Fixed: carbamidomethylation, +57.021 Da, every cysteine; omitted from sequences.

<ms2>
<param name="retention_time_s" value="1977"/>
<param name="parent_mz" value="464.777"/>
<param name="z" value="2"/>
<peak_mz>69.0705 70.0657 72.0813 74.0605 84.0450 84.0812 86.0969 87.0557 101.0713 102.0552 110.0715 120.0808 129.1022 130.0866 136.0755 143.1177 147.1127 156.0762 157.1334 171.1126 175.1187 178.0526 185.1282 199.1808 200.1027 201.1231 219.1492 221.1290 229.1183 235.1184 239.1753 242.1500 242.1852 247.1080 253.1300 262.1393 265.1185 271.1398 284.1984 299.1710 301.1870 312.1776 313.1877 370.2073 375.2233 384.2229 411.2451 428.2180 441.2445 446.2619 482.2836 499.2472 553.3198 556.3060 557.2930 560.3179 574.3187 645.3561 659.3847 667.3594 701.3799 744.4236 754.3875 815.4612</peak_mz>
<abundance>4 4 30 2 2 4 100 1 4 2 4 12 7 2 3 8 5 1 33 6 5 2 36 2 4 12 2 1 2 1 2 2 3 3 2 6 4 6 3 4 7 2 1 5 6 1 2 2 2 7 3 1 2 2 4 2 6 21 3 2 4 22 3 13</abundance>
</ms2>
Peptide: IAVAQALDK
Certainty: 0.99
PTMs: none
Explained intensity: 79%
Backbone bonds with an ion: 8 of 8
Protein's organism: Amycolatopsis mediterranei
Neutral mass: 927.539 Da
Stretches of unproven order: none
Peak identities: immonium V 72.0813 | immonium Q-NH3 84.0450 | immonium K-NH3 84.0812 | immonium L/I 86.0969 | immonium Q 101.0713 | y1-H2O 129.1022 | y1-NH3 130.0866 | AV-CO internal 143.1177 | y1 147.1127 | a2 157.1334 | AV internal 171.1126 | b2 185.1282 | AQ internal 200.1027 | LD-CO internal 201.1231 | LD internal 229.1183 | AVA internal 242.1500 | y2 262.1393 | AQA internal 271.1398 | b3 284.1984 | VAQ internal 299.1710 | QAL internal 313.1877 | AVAQ internal 370.2073 | y3 375.2233 | AQAL internal 384.2229 | y4 446.2619 | y5-H2O 556.3060 | y5-NH3 557.2930 | y5 574.3187 | y6 645.3561 | y7 744.4236 | y8 815.4612
Probably co-isolated: EYVFTSNAAVHR/3 at m/z 465.23, with y1 175.1187 | y2 312.1776 | y3 411.2451 | y4 482.2836 | y5 553.3198 | y6 667.3594

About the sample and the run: The sample comes from Amycolatopsis mediterranei S699. Recorded for this sample: material: cells. Enzyme used for proteolysis: trypsin. Recorded on Q Exactive.